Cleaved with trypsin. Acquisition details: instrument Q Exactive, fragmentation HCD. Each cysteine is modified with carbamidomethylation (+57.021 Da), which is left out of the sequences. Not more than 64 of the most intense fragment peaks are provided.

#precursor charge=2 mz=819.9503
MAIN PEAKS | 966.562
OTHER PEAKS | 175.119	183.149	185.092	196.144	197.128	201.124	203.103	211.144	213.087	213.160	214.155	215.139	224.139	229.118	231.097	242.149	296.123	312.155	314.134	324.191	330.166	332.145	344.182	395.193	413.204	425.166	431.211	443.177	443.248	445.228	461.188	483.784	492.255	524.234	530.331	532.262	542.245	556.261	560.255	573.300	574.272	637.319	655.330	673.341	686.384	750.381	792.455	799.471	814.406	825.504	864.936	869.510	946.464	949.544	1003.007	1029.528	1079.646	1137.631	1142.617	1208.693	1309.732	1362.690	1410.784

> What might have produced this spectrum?
#1 VETTEIPPIEEILR [almost certain]

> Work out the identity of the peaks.
175.119 y(1), 530.331 y(4), 869.510 y(7), 966.562 y(8), 483.784 y(8)(2+), 1079.646 y(9), 1208.693 y(10), 1309.732 y(11), 1410.784 y(12), 229.118 b(2), 330.166 b(3), 431.211 b(4), 560.255 b(5), 673.341 b(6), 949.544 y(8)-NH3, 312.155 b(3)-H2O, 413.204 b(4)-H2O, 542.245 b(5)-H2O, 655.330 b(6)-H2O, 201.124 a(2), 532.262 a(5), 183.149 internal IP-CO, 185.092 internal TT-H2O, 203.103 internal TT, 211.144 internal IP, 213.087 internal ET-H2O, 231.097 internal ET, 314.134 internal ETT-H2O, 332.145 internal ETT, 344.182 internal TEI, 445.228 internal TTEI, 461.188 internal ETTE
Further peaks fit a co-eluting peptide: QIVLIYAGTHGYLDDIPVESVR [z=3] - 242.149 b(2), 686.384 y(6), 799.471 y(7), 1029.528 y(9), 1362.690 y(12)